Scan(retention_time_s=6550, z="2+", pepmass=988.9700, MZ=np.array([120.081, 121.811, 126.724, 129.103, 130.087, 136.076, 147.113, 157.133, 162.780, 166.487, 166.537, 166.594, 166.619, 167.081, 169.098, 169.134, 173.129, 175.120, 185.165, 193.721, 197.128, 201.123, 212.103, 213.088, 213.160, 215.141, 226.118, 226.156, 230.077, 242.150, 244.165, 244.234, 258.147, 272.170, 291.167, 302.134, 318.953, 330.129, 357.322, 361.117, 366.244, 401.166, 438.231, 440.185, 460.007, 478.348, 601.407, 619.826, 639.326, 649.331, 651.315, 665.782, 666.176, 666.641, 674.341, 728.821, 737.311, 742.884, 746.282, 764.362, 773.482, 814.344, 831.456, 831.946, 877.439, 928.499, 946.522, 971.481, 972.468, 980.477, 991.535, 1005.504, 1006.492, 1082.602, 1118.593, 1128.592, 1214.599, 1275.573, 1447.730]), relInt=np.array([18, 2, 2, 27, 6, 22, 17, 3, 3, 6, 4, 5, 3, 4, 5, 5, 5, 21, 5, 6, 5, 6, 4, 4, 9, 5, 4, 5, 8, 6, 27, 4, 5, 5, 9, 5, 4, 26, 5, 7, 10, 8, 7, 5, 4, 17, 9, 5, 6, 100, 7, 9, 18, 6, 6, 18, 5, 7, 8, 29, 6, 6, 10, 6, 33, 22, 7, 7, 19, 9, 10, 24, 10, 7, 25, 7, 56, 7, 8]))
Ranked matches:
  DDVAQ[+0.9840]TDLLQIDPNFGSK (80%)
  DDVAQTDLLQIDPNFGSK at M+1 (5%)
Either deamidation, or the instrument picked a heavier isotope.
Fragment annotation, assuming the first: 649.331 -> y6; 877.439 -> y8; 764.362 -> y7; 129.103 -> y1-H2O; 330.129 -> b3; 1118.593 -> y10; 1005.504 -> y9; 972.468 -> b9; 120.081 -> imm F; 147.113 -> y1; 980.477 -> precursor-NH3²⁺; 291.167 -> y3; 1447.730 -> y13; 401.166 -> b4; 746.282 -> b7; 438.231 -> y4; 130.087 -> y1-NH3; 302.134 -> a3

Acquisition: Sample: Homo sapiens. Sample details: strain: HEK293; material: cells; dose: 25 µg peptide. Proteins were proteolysed with trypsin. Fragmentation was carried out by HCD.